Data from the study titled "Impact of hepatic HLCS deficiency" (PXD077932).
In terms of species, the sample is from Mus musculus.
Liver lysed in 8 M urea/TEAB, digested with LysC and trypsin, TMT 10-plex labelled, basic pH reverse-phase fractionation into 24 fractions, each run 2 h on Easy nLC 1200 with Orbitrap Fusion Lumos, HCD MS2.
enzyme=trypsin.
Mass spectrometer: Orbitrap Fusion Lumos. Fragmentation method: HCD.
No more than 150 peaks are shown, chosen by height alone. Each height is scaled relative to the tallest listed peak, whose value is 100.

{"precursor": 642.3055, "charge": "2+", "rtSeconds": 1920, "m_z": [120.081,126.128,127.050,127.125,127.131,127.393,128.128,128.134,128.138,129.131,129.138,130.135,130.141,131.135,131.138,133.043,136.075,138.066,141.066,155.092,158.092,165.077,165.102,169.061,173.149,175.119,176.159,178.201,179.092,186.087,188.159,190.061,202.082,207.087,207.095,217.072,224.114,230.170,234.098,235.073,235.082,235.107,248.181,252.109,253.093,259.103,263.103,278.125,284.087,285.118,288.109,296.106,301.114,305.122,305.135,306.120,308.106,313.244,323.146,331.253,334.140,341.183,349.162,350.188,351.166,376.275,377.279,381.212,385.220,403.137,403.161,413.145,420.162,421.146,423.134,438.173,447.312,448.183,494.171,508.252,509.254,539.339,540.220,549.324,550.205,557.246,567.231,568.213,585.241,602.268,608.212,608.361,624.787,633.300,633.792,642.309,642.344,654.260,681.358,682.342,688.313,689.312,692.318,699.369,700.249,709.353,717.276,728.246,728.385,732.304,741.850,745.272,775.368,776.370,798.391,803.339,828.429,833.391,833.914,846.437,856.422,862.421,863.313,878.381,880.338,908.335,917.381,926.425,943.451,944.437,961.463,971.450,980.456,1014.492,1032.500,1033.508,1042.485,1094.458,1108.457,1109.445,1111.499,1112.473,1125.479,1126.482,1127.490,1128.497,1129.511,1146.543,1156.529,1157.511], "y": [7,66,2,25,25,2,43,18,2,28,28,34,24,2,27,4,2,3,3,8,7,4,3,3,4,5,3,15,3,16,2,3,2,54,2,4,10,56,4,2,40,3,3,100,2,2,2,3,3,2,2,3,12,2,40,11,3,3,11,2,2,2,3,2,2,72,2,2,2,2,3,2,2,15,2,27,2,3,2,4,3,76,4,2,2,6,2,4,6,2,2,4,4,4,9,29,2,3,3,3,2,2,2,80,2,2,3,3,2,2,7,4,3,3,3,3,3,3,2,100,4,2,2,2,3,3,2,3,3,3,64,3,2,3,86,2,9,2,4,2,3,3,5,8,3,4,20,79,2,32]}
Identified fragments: [(376.275, "y(1)+ +K[TMT6plex]"), (539.339, "y(2)+ +Y"), (699.369, "y(3)+ +C[Carbamidomethyl]"), (846.437, "y(4)+ +F"), (961.463, "y(5)+ +D"), (1032.500, "y(6)+ +A"), (1146.543, "y(7)+ +N"), (252.109, "b(2)+ +HN"), (323.146, "b(3)+ +A"), (438.173, "b(4)+ +D"), (585.241, "b(5)+ +F"), (745.272, "b(6)+ +C[Carbamidomethyl]"), (908.335, "b(7)+ +Y"), (681.358, "y(3)-H2O+"), (682.342, "y(3)-NH3+"), (828.429, "y(4)-H2O+"), (943.451, "y(5)-H2O+"), (944.437, "y(5)-NH3+"), (1014.492, "y(6)-H2O+"), (1129.511, "y(7)-NH3+"), (234.098, "b(2)-H2O+"), (235.082, "b(2)-NH3+"), (305.135, "b(3)-H2O+"), (306.120, "b(3)-NH3+"), (420.162, "b(4)-H2O+"), (421.146, "b(4)-NH3+"), (567.231, "b(5)-H2O+"), (568.213, "b(5)-NH3+"), (728.246, "b(6)-NH3+"), (224.114, "a(2)+"), (557.246, "a(5)+"), (717.276, "a(6)+"), (880.338, "a(7)+"), (633.300, "precursor-H2O++"), (633.792, "precursor-NH3++"), (642.309, "precursor++"), (158.092, "internal NA-CO"), (186.087, "internal NA"), (235.107, "internal DF-CO"), (263.103, "internal DF"), (301.114, "internal NAD"), (308.106, "internal FC[Carbamidomethyl]"), (334.140, "internal ADF"), (423.134, "internal DFC[Carbamidomethyl]"), (448.183, "internal NADF"), (494.171, "internal ADFC[Carbamidomethyl]"), (120.081, "imm(F)"), (133.043, "imm(C(cam))"), (136.075, "imm(Y)"), (230.170, "cleaved tag"), (126.128, "reporter"), (127.125, "reporter"), (127.131, "reporter"), (128.128, "reporter"), (128.134, "reporter"), (128.138, "reporter"), (129.131, "reporter"), (129.138, "reporter"), (130.135, "reporter"), (130.141, "reporter"), (131.135, "reporter"), (131.138, "reporter"), (377.279, "y(1)+ isotope"), (1033.508, "y(6)+ isotope")]
Interpretation: HNADFC[Carbamidomethyl]YK[TMT6plex] 0.99
Modifications: carbamidomethylation on C6 and a TMT 6/10/11-plex tag on K8; Molecular formula: C54[13C]4H83N14[15N]O16S; Calculated mass: 1282.5967 Da; Precursor error: -0.2 ppm; Protein match: Sorbitol dehydrogenase (Sord, Q64442); Residues: 135-142; Organism: Mus musculus; Measured neutral mass: 1282.596 Da